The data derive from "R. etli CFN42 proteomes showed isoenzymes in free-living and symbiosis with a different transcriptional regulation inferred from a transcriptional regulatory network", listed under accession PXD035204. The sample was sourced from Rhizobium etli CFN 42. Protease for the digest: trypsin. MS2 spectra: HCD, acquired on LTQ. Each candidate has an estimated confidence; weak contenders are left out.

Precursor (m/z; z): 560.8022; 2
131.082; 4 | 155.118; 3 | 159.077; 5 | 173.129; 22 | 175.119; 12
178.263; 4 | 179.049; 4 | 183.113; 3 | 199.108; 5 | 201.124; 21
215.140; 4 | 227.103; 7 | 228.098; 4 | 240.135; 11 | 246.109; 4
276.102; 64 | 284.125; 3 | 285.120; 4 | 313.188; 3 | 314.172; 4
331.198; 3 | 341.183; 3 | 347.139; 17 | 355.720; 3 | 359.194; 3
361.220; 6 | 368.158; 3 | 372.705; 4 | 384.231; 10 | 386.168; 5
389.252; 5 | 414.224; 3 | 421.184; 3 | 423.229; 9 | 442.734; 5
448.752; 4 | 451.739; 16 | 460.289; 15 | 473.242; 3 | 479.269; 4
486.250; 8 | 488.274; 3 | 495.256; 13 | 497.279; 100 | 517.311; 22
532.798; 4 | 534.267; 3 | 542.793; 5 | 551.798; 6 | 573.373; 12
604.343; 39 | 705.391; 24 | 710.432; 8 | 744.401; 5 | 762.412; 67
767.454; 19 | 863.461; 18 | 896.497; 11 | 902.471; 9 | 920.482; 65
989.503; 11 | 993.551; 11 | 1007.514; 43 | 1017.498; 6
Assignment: LSGTGTSGATLR (confidence 99%)
Mods: none; Chemical formula: C45H81N15O18; Monoisotopic mass: 1119.5884 Da; Explained intensity: 57%; Cleavages seen: 10 of 11; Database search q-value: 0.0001; Organism: Rhizobium etli; Measured neutral mass: 1119.590 Da
Fragment annotation:
- y1 +R, 175.119
- y3 +TL, 389.252
- y4 +A, 460.289
- y5 +G, 517.311
- y6 +S, 604.343
- y7 +T, 705.391
- y8 +G, 762.412
- y9 +T, 863.461
- y10 +G, 920.482
- y11 +S, 1007.514
- b2 +LS, 201.124
- b4 +GT, 359.194
- y8-H2O, 744.401
- y8-H2O(2+), 372.705
- y9-H2O(2+), 423.229
- y10-H2O, 902.471
- y10-H2O(2+), 451.739
- y11-H2O, 989.503
- y11-H2O(2+), 495.256
- b2-H2O, 183.113
- b3-H2O, 240.135
- b4-H2O, 341.183
- a2, 173.129
- a4, 331.198
- parent-H2O(2+), 551.798
- int. GT-CO, 131.082
- int. GT, 159.077
- int. TL, 215.140
- int. SGT-H2O, 228.098
- int. SGT, 246.109
Probably co-isolated: GAPEGHIVSVR [z=2] - y3 361.220, y5 573.373, y6 710.432, y7 767.454, y8 896.497, y9 993.551